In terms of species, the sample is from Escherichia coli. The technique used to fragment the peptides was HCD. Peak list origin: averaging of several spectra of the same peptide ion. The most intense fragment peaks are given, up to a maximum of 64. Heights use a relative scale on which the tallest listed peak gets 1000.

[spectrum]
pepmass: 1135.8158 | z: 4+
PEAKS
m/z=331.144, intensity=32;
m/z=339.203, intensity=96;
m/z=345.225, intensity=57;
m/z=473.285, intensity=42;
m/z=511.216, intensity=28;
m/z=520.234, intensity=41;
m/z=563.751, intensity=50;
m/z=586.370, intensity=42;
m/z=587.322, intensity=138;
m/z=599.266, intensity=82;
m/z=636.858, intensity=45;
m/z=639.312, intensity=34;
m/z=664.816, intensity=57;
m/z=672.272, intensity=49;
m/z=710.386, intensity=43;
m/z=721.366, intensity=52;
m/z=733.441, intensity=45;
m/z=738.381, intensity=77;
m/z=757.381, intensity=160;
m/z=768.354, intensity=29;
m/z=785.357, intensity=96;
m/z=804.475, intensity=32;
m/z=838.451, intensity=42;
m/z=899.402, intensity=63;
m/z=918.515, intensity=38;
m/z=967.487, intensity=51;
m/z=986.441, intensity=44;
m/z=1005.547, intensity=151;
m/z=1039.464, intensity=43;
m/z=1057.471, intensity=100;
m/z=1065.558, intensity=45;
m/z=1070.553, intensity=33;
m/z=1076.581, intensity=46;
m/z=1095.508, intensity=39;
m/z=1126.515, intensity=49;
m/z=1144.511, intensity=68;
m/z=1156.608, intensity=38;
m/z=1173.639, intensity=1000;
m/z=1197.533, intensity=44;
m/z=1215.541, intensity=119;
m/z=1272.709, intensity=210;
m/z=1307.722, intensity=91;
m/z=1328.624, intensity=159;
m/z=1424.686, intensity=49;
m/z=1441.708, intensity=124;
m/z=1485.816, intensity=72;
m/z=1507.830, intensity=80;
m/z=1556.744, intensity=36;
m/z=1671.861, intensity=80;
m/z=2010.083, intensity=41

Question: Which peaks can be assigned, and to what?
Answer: y3 +GLR (345.225); y4 +Q (473.285); y5 +L (586.370); y6 +F (733.441); y7 +A (804.475); y8 +N (918.515); y9 +S (1005.547); y10 +A (1076.581); y11 +P (1173.639); y11²⁺ (587.322); y12 +V (1272.709); y12²⁺ (636.858); y15 +GGV (1485.816); y17 +GE (1671.861); y20 +PIQ (2010.083); b6 (672.272); b7 +I (785.357); b8 +N (899.402); b9 +S (986.441); b10 +A (1057.471); b11 +S (1144.511); b12 +A (1215.541); b13 +L (1328.624); b13²⁺ (664.816); b14 +I (1441.708); b14²⁺ (721.366); b15 +D (1556.744); b21²⁺ (1095.508); y11-NH3 (1156.608); b10-H2O (1039.464); b10-H2O²⁺ (520.234); b11-H2O²⁺ (563.751); b12-H2O (1197.533); b12-H2O²⁺ (599.266); b14-NH3 (1424.686); int C(cam)AV (331.144); int PIQ (339.203)

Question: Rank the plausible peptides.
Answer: HAAYNDINSASALIDDSTC(cam)AVIVEPIQGEGGVVPASNAFLQGLR (firm)

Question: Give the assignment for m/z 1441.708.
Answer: Peak at m/z 1441.708, assigned b14: the first 14 residues (HAAYNDINSASALI), charge 1+.

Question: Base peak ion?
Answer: Assignment for m/z 1173.639: y11, i.e. the last 11 residues (PASNAFLQGLR), charge 1+.

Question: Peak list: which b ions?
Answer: b6, b7, b8, b9, b10, b11, b12, b13, b14, b15 and b21.

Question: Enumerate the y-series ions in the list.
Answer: y3, y4, y5, y6, y7, y8, y9, y10, y11, y12, y15, y17 and y20.